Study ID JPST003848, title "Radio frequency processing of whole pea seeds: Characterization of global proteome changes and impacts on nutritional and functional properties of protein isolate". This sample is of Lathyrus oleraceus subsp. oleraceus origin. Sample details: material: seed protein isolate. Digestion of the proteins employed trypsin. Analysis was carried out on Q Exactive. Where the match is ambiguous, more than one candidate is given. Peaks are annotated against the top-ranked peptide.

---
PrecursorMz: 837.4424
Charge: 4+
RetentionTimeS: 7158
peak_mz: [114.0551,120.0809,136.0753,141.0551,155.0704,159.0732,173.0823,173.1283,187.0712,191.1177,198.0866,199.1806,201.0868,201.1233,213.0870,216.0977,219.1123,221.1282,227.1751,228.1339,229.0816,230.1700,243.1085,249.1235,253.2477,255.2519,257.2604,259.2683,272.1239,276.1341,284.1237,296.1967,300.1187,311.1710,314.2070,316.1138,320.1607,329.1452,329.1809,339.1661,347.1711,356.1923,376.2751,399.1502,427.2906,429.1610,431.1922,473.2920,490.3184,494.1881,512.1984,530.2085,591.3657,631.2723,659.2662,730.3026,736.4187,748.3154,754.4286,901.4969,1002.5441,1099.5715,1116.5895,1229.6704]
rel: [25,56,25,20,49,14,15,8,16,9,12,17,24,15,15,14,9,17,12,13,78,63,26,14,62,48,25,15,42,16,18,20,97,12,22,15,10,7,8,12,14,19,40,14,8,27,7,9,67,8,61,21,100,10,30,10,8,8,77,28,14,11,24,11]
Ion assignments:
mz,ion
591.3657,y(3)+
300.1187,b(3)+
229.0816,b(2)+
754.4286,y(4)+
490.3184,y(2)+
230.1700,intact tag
512.1984,b(5)-H2O+
120.0809,imm. F
272.1239,a(3)+
376.2751,y(1)+
659.2662,b(6)-H2O+
901.4969,y(5)+
429.1610,b(4)+
243.1085,internal-NQ
136.0753,imm. Y
114.0551,b(1)+
201.0868,a(2)+
1116.5895,y(7)+
314.2070,internal-LLS
530.2085,b(5)+
296.1967,internal-LLS-H2O
356.1923,internal-INQ
221.1282,internal-TF-CO
199.1806,internal-LL-CO
276.1341,internal-FQ
187.0712,internal-DA
201.1233,internal-LS
316.1138,internal-DAE
1002.5441,y(6)+
249.1235,internal-TF
216.0977,internal-NT
347.1711,internal-AFQ
228.1339,internal-IN
227.1751,internal-LL
198.0866,internal-NT-H2O
311.1710,internal-INT-H2O
1229.6704,y(8)+
320.1607,internal-TFA
730.3026,b(7)-H2O+
219.1123,internal-FA
473.2920,y(2)-NH3+
191.1177,internal-FA-CO
736.4187,y(4)-H2O+
329.1809,internal-INT
427.2906,internal-LLSL
173.1283,internal-LS-CO
748.3154,b(7)+
329.1452,internal-QAE
Best candidate: [Acetyl]-ADAETFAFQAEINQLLSLIINTFYTNK[TMT6plex]
Est. probability: 99%
Not ruled out: nothing close
Monoisotopic mass: 3345.7336 Da | Cleavages seen: 14 of 26 | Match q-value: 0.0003 | Organism: Pisum sativum | Order not shown by the fragments: F6-A7, F8-I19